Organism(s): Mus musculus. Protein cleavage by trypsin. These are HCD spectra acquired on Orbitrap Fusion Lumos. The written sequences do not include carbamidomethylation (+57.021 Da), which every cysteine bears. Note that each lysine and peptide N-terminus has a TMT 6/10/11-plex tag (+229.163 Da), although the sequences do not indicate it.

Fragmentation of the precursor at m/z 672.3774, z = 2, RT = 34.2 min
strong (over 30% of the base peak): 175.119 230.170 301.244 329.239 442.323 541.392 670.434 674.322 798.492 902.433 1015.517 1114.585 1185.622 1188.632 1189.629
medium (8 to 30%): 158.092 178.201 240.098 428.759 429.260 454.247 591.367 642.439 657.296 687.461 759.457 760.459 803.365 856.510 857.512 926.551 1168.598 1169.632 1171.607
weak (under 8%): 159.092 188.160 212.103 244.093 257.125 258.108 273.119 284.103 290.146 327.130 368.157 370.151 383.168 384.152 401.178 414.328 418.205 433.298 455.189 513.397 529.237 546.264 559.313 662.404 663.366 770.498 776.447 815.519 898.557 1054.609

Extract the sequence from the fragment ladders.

For precursor m/z 672.3774 and charge 2+: neutral mass 1342.740 Da.

The y-ion series, read from the C-terminus, with a start of 19.018 (water plus a proton):
y1 175.119: +156.101 = R
y2 290.146: +115.027 = D
y3 418.205: +128.059 = Q
y4 546.264: +128.059 = Q
y5 674.322: +128.058 = Q
y6 803.365: +129.043 = E
y7 902.433: +99.068 = V
y8 1015.517: +113.084 = L/I
From the final y ion to the whole peptide (MH+): 328.23 = V with the terminal +229.16

b series | from N-terminus | start H+ (1.007):
b1 329.239: +328.232 = V with the terminal +229.16
b2 442.323: +113.084 = L/I
b3 541.392: +99.069 = V
b4 670.434: +129.042 = E
b5 798.492: +128.058 = Q
b6 926.551: +128.059 = Q
b7 1054.609: +128.058 = Q
b8 1169.632: +115.023 = D
From the final b ion to the whole peptide (MH+ minus water): 156.10 = R

The matched sequence, VLVEQQQDR, has a theoretical mass of 1342.741 Da. Caveat: nothing in these steps tells L from I.

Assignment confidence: very high, 99%
Assignments: 158.09 y(1)-NH3, 175.12 y(1), 230.17 intact tag, 240.10 int EQ-H2O, 244.09 int QD, 257.13 int QQ, 258.11 int EQ, 273.12 y(2)-NH3, 290.15 y(2), 301.24 a(1), 329.24 b(1), 401.18 y(3)-NH3, 414.33 a(2), 418.21 y(3), 442.32 b(2), 513.40 a(3), 529.24 y(4)-NH3, 541.39 b(3), 546.26 y(4), 642.44 a(4), 657.30 y(5)-NH3, 663.37 prec-H2O(2+), 670.43 b(4), 674.32 y(5), 770.50 a(5), 798.49 b(5), 803.37 y(6), 898.56 a(6), 902.43 y(7), 926.55 b(6), 1015.52 y(8), 1054.61 b(7), 1169.63 b(8)